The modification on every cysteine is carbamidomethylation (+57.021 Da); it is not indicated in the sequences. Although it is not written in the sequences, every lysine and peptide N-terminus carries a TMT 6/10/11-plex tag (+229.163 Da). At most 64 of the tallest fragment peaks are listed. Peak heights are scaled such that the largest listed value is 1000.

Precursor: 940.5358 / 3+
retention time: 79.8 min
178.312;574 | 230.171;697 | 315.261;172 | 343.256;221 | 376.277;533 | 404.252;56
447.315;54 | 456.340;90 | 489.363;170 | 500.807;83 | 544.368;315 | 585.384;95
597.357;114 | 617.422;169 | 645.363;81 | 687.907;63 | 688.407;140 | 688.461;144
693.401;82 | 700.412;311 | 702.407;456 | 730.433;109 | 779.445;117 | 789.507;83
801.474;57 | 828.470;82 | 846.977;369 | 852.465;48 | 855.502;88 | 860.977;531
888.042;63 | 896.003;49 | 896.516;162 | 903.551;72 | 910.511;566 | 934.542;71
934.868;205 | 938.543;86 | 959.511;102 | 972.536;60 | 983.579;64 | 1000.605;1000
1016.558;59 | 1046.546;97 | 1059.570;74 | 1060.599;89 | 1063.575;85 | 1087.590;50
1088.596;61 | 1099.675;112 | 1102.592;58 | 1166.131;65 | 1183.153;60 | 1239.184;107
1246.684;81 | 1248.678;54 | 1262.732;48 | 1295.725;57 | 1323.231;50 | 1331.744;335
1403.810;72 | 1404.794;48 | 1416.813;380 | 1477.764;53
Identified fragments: 376.277 y(1)+, 489.363 y(2)+, 617.422 y(3)+, 688.461 y(4)+, 789.507 y(5)+, 903.551 y(6)+, 1000.605 y(7)+, 500.807 y(7)++, 1099.675 y(8)+, 1262.732 y(9)+, 1416.813 y(11)+, 1060.599 y(15)++, 1239.184 y(18)++, 343.256 b(1)+, 456.340 b(2)+, 585.384 b(3)+, 700.412 b(4)+, 828.470 b(5)+, 959.511 b(6)+, 1046.546 b(7)+, 1403.810 b(8)+, 702.407 b(8)++, 779.445 b(10)++, 860.977 b(11)++, 910.511 b(12)++, 1166.131 b(17)++, 983.579 y(7)-NH3+, 693.401 b(8)-H2O++, 852.465 b(11)-NH3++, 315.261 a(1)+, 934.542 precursor-H2O+++, 934.868 precursor-NH3+++, 230.171 whole tag
Proposed sequence: ILEDQMSKPGYVPNTAQIK
Probability correct: 0.99
Alternative assignments: none close
Modified residues: only the fixed ones
Molecular formula: C118[13C]12H214N27[15N]3O36S
Calculated mass: 2818.5871 Da
Precursor error: -0.6 ppm
Bonds covered: 17 of 18
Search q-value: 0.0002
Precursor neutral mass: 2818.586 Da
Order not fixed by the main ion series: P9-G10

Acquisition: The sample originates from Arabidopsis thaliana. Experimental condition: strain: Col-4; material: seedlings; genotype: wild type; medium: half-strength Murashige and Skoog, 1% sucrose, agar; fraction: 5. Digestion: trypsin. For these measurements the instrument was Orbitrap Fusion Lumos and fragmentation was done by HCD.